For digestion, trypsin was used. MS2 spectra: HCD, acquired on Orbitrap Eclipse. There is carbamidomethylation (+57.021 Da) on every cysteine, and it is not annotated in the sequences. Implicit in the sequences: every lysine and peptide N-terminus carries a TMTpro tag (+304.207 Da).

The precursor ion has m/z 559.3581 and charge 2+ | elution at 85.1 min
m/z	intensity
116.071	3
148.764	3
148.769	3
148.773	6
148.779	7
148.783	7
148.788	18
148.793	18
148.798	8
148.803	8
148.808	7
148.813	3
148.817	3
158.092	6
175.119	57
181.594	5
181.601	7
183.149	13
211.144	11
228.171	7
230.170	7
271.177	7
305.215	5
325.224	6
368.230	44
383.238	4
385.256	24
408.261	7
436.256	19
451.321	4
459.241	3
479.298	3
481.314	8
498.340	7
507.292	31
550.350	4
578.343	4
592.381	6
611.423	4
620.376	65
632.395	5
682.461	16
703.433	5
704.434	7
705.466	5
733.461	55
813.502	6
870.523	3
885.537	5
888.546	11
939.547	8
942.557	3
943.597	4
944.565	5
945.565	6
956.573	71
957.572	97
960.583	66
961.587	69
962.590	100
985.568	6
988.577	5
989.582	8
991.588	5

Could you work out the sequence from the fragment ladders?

Precursor m/z 559.3581, charge 2+, neutral mass 1116.702 Da.

y ladder from the C-terminus, baseline water + proton = 19.018:
y1 175.119: +156.101 = R
y3 385.256: +210.137 = a gap (could be L/I + P, in either order)
y4 498.340: +113.084 = L/I
y5 611.423: +113.083 = L/I
y6 682.461: +71.038 = A
Delta (MH+ - last y): 435.25 = M with the terminal +304.21

b series (read from the N-terminus; start 1.007, a proton):
b1 436.256: +435.249 = M with the terminal +304.21
b2 507.292: +71.036 = A
b3 620.376: +113.084 = L/I
b4 733.461: +113.085 = L/I
b6 943.597: +210.136 = a gap (could be L/I + P, in either order)
Step from the final b ion to the whole peptide (MH+ - H2O): 156.10 = R

What the steps support is MALL[210.136 Da]R; they leave the rest open. L stands for leucine or isoleucine, which have the same mass.

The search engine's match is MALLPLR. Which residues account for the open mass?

210.136: PL, 210.137 by calculation
Whole peptide: calculated 1116.701 Da, measured 1116.702.

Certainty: 99%
Peak annotations: y1+ +R at 175.119 | y3+ +PL at 385.256 | y4+ +L at 498.340 | y5+ +L at 611.423 | y6+ +A at 682.461 | b1+ +M at 436.256 | b2+ +A at 507.292 | b3+ +L at 620.376 | b4+ +L at 733.461 | b6+ +PL at 943.597 | y1-NH3+ at 158.092 | y2-NH3+ at 271.177 | y3-NH3+ at 368.230 | y4-NH3+ at 481.314 | a1+ at 408.261 | a2+ at 479.298 | a3+ at 592.381 | a4+ at 705.466 | prec-H2O++ at 550.350 | cleaved tag at 305.215